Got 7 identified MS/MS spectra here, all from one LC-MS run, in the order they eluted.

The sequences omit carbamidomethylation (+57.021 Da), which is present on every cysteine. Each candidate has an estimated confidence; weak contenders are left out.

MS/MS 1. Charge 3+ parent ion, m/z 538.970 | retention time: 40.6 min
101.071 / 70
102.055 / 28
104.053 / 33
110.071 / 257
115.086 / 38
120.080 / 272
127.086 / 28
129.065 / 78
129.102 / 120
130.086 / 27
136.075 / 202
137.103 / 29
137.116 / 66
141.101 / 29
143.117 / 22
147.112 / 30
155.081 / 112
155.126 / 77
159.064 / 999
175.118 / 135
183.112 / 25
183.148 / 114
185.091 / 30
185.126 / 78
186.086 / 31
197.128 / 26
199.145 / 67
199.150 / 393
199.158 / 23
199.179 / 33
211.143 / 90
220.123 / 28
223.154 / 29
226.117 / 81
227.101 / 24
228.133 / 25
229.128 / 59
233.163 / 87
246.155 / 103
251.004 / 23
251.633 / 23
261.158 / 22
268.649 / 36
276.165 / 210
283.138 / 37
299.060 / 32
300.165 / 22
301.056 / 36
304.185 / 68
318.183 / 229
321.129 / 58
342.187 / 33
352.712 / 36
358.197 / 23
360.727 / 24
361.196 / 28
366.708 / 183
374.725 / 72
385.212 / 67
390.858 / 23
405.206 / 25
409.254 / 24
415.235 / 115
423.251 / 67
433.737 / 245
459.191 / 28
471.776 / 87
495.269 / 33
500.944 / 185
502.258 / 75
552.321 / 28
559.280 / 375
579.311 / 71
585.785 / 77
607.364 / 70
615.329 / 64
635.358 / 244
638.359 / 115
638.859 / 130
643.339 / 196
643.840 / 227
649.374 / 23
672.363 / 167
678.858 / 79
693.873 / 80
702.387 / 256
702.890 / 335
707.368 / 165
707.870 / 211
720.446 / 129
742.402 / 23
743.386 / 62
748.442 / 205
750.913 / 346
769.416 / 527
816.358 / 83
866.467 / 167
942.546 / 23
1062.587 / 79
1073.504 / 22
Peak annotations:
  101.071 imm(Q)
  102.055 imm(E)
  175.118 y1
  183.148 a2
  211.143 b2
  251.633 y4 2+
  276.165 y2
  283.138 internal PQG
  342.187 internal QGR
  374.725 b7 2+
  385.212 y7 2+
  405.206 y3
  423.251 b8 2+
  433.737 y8 2+
  471.776 b9 2+
  500.944 y14 3+
  502.258 y4
  552.321 b5
  559.280 y5
  635.358 internal PQGRPV
  638.359 y12 2+
  638.859 y12 2+ M+1
  649.374 b6
  672.363 y6
  693.873 y13-NH3 2+
  702.387 y13 2+
  702.890 y13 2+ M+1
  720.446 a7
  742.402 y14-NH3 2+
  748.442 b7
  750.913 y14 2+
  769.416 y7
  866.467 y8
  942.546 b9
  1062.587 y10
Likeliest peptide: LPQGRPVPPLGPETR selected as M+1 (fairly high, 90%)
Formula: C72H120N22O20 | Protein's organism: Homo sapiens

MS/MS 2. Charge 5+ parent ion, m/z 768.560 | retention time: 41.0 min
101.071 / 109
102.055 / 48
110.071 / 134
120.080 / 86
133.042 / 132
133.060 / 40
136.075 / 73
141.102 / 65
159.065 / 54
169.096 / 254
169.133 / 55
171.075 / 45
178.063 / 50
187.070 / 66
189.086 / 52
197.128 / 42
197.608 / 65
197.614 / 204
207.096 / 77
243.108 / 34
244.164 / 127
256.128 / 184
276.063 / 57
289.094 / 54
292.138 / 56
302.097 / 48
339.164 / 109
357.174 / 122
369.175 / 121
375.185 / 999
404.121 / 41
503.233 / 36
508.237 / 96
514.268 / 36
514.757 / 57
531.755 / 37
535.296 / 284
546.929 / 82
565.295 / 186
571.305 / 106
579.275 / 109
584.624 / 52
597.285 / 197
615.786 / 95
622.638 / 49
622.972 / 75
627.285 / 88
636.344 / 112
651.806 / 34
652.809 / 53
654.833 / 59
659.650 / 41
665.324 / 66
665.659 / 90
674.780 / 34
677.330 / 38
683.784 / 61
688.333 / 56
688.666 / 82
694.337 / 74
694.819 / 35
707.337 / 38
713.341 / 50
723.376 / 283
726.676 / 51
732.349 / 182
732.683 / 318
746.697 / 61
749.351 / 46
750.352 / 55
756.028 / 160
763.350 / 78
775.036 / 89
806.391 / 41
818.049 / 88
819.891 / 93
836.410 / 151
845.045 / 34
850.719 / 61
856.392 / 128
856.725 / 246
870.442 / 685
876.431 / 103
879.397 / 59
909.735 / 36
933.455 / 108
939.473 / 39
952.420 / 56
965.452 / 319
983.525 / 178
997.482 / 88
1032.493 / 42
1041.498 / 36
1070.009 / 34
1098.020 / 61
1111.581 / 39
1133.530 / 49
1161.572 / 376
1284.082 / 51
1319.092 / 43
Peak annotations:
  101.071 imm(Q)
  102.055 imm(E)
  110.071 imm(H)
  120.080 imm(F)
  133.042 imm(C(cam))
  243.108 internal GGAG
  244.164 y2
  256.128 internal TPG
  292.138 internal PGH
  302.097 internal GED
  404.121 internal DCQ
  514.757 b10 2+
  535.296 y5
  546.929 b16 3+
  584.624 b17 3+
  615.786 b12 2+
  622.638 b18 3+
  622.972 b18 3+ M+1
  636.344 y6
  665.324 b19 3+
  665.659 b19 3+ M+1
  694.337 b20 3+
  694.819 b14 2+
  713.341 b21 3+
  723.376 y7
  732.349 b22 3+
  732.683 b22 3+ M+1
  756.028 b23 3+
  763.350 b15 2+
  775.036 b24 3+
  818.049 b25 3+
  819.891 b16 2+
  856.392 b26 3+
  856.725 b26 3+ M+1
  870.442 y8
  876.431 b17 2+
  879.397 y17 2+
  909.735 b27 3+
  933.455 b18 2+
  952.420 b28 3+
  983.525 y9
  997.482 b19 2+
  1032.493 b20-NH3 2+
  1098.020 b22 2+
  1111.581 y10
  1133.530 b23 2+
  1284.082 b26 2+
Likeliest peptide: HRLGHAGGNQSDASHLLNQSGGAGEDCQIFSTPGHPK selected as M+1 (fairly high, 90%)
Formula: C159H245N55O55S | Protein's organism: Homo sapiens

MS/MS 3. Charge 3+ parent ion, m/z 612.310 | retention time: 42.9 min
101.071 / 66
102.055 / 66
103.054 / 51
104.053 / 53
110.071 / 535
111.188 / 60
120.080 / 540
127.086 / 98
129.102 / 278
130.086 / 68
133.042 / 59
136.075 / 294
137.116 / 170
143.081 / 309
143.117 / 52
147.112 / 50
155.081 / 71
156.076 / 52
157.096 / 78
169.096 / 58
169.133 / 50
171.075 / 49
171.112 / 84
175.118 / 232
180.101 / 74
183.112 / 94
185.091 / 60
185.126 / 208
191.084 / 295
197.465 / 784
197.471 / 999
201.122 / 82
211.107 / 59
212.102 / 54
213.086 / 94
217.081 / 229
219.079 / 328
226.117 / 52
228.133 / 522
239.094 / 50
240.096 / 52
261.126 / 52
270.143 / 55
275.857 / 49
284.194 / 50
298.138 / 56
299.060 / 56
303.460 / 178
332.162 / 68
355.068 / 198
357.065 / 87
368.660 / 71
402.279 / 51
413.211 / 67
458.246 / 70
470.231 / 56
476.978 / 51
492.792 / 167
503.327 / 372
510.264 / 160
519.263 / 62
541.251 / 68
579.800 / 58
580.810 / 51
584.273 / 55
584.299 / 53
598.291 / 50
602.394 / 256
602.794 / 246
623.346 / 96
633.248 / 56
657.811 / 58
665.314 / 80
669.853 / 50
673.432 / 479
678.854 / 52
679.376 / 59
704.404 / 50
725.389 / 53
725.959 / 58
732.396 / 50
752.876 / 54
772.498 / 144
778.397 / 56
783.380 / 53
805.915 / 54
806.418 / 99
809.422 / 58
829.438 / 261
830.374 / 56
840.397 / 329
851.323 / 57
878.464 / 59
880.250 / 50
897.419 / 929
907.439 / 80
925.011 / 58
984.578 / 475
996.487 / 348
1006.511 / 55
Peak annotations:
  101.071 imm(Q)
  102.055 imm(E)
  104.053 imm(M)
  129.102 y1-H2O
  130.086 y1-NH3
  147.112 y1
  191.084 a2
  219.079 b2
  332.162 b3
  402.279 y3
  492.792 y9 2+
  503.327 y4
  602.394 y5
  669.853 y12-H2O 2+
  673.432 y6
  678.854 y12 2+
  772.498 y7
  851.323 b7
  984.578 y9
Likeliest peptide: SMLM(ox)EQDPDVAVTVRK (fairly high, 90%)
Formula: C76H131N21O27S2 | Protein's organism: Homo sapiens

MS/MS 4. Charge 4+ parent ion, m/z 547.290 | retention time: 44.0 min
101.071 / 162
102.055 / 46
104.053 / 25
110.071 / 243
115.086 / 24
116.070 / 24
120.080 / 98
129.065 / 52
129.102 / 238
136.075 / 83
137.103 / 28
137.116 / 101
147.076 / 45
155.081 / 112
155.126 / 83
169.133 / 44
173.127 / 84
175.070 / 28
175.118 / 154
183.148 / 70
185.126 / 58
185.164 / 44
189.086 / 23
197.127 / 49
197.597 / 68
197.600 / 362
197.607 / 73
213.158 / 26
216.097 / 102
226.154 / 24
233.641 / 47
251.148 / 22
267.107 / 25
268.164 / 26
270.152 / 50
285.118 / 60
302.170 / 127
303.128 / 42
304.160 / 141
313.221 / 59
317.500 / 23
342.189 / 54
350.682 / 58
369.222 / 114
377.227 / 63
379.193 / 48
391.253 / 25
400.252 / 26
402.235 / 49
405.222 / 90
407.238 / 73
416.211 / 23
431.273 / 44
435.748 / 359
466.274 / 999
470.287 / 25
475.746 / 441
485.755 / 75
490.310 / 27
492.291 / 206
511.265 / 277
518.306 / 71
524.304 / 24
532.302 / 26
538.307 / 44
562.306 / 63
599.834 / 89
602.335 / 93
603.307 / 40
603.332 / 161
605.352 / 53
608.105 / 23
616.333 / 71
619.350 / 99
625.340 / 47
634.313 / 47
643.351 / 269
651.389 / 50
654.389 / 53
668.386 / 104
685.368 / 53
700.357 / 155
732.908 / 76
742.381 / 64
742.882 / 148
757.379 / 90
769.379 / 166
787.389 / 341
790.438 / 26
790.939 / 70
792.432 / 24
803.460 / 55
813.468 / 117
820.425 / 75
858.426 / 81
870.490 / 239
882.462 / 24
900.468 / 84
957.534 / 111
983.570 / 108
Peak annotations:
  101.071 imm(Q)
  110.071 imm(H)
  147.076 internal SS-CO
  155.081 internal GP
  175.070 internal SS
  175.118 y1
  185.126 internal LA
  216.097 internal SQ
  233.641 y4 2+
  251.148 internal IH
  268.164 internal LGP
  285.118 internal SSQ-H2O
  302.170 y5 2+
  303.128 internal SSQ
  313.221 b3
  350.682 b7 2+
  369.222 y3
  400.252 b4
  405.222 internal GPIH
  407.238 y7 2+
  416.211 internal ISSQ
  435.748 y8 2+
  466.274 y4
  492.291 y9 2+
  599.834 y11 2+
  603.332 y5
  643.351 y12 2+
  700.357 b7
  769.379 b8-H2O
  787.389 b8
  813.468 y7
  820.425 y16-H2O 2+
  870.490 y8
  882.462 b9-H2O
  900.468 b9
  983.570 y9
Likeliest peptide: KLASQGDSISSQLGPIHPPPR selected as M+1 (fairly high, 90%)
Formula: C95H157N29O30 | Protein's organism: Homo sapiens

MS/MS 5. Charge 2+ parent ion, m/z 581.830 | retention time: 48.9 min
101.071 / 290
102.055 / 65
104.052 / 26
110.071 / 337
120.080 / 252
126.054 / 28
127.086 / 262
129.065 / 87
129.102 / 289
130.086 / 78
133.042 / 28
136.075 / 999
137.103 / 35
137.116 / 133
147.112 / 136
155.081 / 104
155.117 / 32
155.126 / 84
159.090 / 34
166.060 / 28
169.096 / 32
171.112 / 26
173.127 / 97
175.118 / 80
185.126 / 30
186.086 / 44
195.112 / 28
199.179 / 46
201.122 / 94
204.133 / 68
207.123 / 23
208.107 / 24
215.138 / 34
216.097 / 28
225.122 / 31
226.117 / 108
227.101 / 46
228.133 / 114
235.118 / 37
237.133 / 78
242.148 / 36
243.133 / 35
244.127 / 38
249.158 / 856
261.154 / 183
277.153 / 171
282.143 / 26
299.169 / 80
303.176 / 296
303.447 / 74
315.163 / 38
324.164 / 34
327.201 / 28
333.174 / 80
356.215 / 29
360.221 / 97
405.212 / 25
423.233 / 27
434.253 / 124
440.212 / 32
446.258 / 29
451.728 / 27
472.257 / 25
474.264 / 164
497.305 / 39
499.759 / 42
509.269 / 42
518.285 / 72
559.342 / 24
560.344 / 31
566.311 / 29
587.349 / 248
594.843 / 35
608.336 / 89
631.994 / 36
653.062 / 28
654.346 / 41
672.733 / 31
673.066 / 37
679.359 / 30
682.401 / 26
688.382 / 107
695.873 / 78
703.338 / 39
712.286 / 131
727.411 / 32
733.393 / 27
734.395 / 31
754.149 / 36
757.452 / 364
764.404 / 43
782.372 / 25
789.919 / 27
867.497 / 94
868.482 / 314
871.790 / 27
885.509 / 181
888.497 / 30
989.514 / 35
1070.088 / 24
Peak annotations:
  101.071 imm(Q)
  129.102 y1-H2O
  130.086 y1-NH3
  136.075 imm(Y)
  147.112 y1
  171.112 internal GI
  186.086 internal QG
  228.133 internal LN
  242.148 internal IQ
  244.127 y2-NH3
  249.158 a2
  261.154 y2
  277.153 b2
  299.169 internal IQG
  327.201 internal LNV
  360.221 y3
  405.212 b3
  474.264 y4
  587.349 y5
  757.452 y7
  868.482 y8-NH3
  885.509 y8
Likeliest peptide: YIQGILNVNK selected as M+1 (fairly high, 90%)
Formula: C53H88N14O15 | Protein's organism: Homo sapiens

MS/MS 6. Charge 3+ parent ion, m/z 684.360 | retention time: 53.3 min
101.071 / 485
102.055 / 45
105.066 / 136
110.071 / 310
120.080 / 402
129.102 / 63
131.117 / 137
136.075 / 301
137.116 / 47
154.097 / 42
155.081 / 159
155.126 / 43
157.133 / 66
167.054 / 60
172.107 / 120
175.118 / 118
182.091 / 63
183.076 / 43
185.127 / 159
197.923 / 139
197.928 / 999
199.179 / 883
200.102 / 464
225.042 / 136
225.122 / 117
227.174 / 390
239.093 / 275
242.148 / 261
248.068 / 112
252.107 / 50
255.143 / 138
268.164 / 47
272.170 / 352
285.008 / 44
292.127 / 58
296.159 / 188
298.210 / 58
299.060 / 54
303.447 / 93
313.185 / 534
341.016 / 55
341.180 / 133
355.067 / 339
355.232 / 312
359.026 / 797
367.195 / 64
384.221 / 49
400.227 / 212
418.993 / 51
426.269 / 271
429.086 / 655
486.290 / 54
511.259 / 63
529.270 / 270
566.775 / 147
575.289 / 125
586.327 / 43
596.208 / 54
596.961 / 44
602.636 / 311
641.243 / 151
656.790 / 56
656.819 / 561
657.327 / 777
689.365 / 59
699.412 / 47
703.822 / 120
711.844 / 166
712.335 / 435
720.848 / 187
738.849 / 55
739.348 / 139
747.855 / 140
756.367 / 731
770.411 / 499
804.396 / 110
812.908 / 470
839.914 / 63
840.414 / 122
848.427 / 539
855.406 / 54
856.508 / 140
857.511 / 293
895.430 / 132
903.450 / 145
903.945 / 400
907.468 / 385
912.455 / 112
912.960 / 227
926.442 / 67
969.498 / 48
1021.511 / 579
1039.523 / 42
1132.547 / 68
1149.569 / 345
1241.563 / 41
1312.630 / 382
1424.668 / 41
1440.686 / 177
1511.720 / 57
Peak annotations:
  101.071 imm(Q)
  102.055 imm(E)
  110.071 imm(H)
  136.075 imm(Y)
  157.133 internal AL-CO
  172.107 internal QA-CO
  175.118 y1
  185.127 internal AL
  199.179 a2
  200.102 internal QA
  227.174 b2
  242.148 internal LQ
  252.107 internal NH
  255.143 y2-NH3
  272.170 y2
  292.127 internal QY
  313.185 internal LQA
  355.232 b3
  384.221 internal QALA
  400.227 y3
  426.269 b4
  511.259 y8 2+
  529.270 y4
  566.775 y9-NH3 2+
  575.289 y9 2+
  656.819 y10 2+
  657.327 y5
  711.844 y11-H2O 2+
  712.335 y11-NH3 2+
  720.848 y11 2+
  747.855 y12-NH3 2+
  756.367 y12 2+
  770.411 y6
  804.396 y13-NH3 2+
  812.908 y13 2+
  839.914 y14-NH3 2+
  840.414 y14-NH3 2+ M+1
  848.427 y14 2+
  903.450 y15-H2O 2+
  903.945 y15-NH3 2+
  907.468 y7
  912.455 y15 2+
  912.960 y15 2+ M+1
  1021.511 y8
  1132.547 y9-NH3
  1149.569 y9
  1312.630 y10
  1440.686 y11
  1511.720 y12
Likeliest peptide: LLQALAQYQNHLQEQPR selected as M+1 (fairly high, 90%)
Formula: C90H144N28O27 | Protein's organism: Homo sapiens

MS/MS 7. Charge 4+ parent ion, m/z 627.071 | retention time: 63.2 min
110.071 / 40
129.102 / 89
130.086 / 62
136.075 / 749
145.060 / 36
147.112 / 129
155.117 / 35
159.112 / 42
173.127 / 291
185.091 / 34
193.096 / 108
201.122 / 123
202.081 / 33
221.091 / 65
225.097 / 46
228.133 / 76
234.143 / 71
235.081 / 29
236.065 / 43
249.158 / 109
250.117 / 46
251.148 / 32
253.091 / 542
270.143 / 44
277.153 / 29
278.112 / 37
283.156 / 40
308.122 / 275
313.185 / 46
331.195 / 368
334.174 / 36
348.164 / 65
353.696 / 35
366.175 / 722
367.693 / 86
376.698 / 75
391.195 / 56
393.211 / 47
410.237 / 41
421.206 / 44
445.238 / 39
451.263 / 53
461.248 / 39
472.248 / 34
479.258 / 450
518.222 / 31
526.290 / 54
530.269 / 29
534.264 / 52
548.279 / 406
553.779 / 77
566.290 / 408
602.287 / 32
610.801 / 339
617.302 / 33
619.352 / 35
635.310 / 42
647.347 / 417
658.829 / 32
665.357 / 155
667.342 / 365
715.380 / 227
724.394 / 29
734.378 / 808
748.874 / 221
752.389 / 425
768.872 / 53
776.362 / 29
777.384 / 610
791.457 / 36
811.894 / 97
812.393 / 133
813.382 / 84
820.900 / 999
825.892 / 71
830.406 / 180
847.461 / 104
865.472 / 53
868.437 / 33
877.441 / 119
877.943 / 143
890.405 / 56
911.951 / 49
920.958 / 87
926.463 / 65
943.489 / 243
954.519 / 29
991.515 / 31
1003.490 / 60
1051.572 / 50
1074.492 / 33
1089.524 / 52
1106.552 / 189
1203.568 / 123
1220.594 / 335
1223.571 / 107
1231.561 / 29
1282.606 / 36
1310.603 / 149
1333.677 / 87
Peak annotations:
  110.071 imm(H)
  129.102 y1-H2O
  130.086 y1-NH3
  136.075 imm(Y)
  145.060 internal SG
  147.112 y1
  173.127 internal LS-CO
  185.091 internal PS
  193.096 internal GY-CO
  201.122 internal LS
  221.091 internal GY
  225.097 a2
  228.133 internal IN
  234.143 y2
  235.081 b2-H2O
  249.158 internal YI-CO
  250.117 internal NY-CO
  251.148 internal HL
  253.091 b2
  277.153 internal YI
  278.112 internal NY
  308.122 internal SGY
  313.185 y3-H2O
  331.195 y3
  334.174 internal GYI
  348.164 b3-H2O
  366.175 b3
  367.693 b7-H2O 2+
  376.698 b7 2+
  391.195 internal YIN
  421.206 internal LSGY
  445.238 y4
  451.263 a4
  461.248 b4-H2O
  472.248 y8 2+
  479.258 b4
  548.279 b5-H2O
  553.779 y9 2+
  566.290 b5
  602.287 y10-NH3 2+
  610.801 y10 2+
  647.347 b6-H2O
  658.829 y11-NH3 2+
  665.357 b6
  667.342 y11 2+
  715.380 y6
  724.394 a7
  734.378 b7-H2O
  748.874 y12 2+
  752.389 b7
  768.872 y13-NH3 2+
  777.384 y13 2+
  811.894 y14-H2O 2+
  812.393 y7-H2O
  813.382 y7-NH3
  820.900 y14 2+
  830.406 y7
  847.461 b8-H2O
  865.472 b8
  868.437 y15-H2O 2+
  877.441 y15 2+
  877.943 y15 2+ M+1
  911.951 y16-H2O 2+
  920.958 y16 2+
  926.463 y8-NH3
  943.489 y8
  991.515 b10-H2O
  1089.524 y9-NH3
  1106.552 y9
  1203.568 y10-NH3
  1220.594 y10
  1333.677 y11
Likeliest peptide: DHLLSVSLSGYINYLDRNNPSK (high, 99%)
Formula: C110H173N31O36 | Protein's organism: Homo sapiens

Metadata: The sample material stems from Homo sapiens. The peptides result from digestion with trypsin. Which fragmentation method? HCD.